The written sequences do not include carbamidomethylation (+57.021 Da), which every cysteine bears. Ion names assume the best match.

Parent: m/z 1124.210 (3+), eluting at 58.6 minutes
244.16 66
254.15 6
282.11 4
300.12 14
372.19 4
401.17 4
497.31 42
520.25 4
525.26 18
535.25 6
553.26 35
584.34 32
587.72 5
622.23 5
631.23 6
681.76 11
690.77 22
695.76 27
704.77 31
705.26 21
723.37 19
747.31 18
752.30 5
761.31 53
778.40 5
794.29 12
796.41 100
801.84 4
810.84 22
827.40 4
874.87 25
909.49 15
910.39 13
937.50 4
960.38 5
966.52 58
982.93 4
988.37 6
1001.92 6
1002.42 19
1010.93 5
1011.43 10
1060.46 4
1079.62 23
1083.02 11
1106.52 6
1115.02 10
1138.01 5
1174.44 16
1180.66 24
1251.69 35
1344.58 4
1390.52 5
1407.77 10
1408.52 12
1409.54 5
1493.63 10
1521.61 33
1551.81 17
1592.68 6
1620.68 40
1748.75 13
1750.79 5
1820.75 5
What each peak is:
244.16  y2+
497.31  y5+
584.34  y6+
796.41  y8+
909.49  y9+
966.52  y10+
1079.62  y11+
1180.66  y12+
1251.69  y13+
1407.77  y15+
1551.81  y17+
794.29  b6+
988.37  b8+
1174.44  b10+
587.72  b10++
631.23  b11++
1408.52  b12+
704.77  b12++
1521.61  b13+
761.31  b13++
1620.68  b14+
810.84  b14++
1748.75  b15+
874.87  b15++
910.39  b16++
1010.93  b19++
1060.46  b20++
778.40  y8-H2O+
622.23  b11-H2O++
1390.52  b12-H2O+
695.76  b12-H2O++
752.30  b13-H2O++
801.84  b14-H2O++
1001.92  b19-H2O++
1002.42  b19-NH3++
1493.63  a13+
1592.68  a14+
254.15  int(PGV)
282.11  int(PDS-H2O)
300.12  int(PDS)
553.26  int(PDSPGV)
1011.43  b19++ isotope
Top hit: FEGCYHGHADSFLVQAGSGVATLGLPDSPGVPK (99%)
Molecular formula: C150H224N40O47S
Calculated mass: 3369.6088 Da
Explained intensity: 82%
Cleavages seen: 20 of 32
Source protein: glutamate-1-semialdehyde 2,1-aminomutase (PTTT1_LOCUS9835, A0A8J9S1V9)
Protein's organism: Phaeodactylum tricornutum
Observed mass: 3369.608 Da
Residues the ladder does not order: F1-H6, G7-H8, A9-D10, G17-S18, P26-D27, P29-V31, P32-K33

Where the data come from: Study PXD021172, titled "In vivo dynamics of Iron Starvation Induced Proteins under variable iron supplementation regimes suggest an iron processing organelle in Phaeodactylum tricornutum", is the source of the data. Organism of origin: Phaeodactylum tricornutum. The protease here was trypsin. MS instrument: Q Exactive Plus.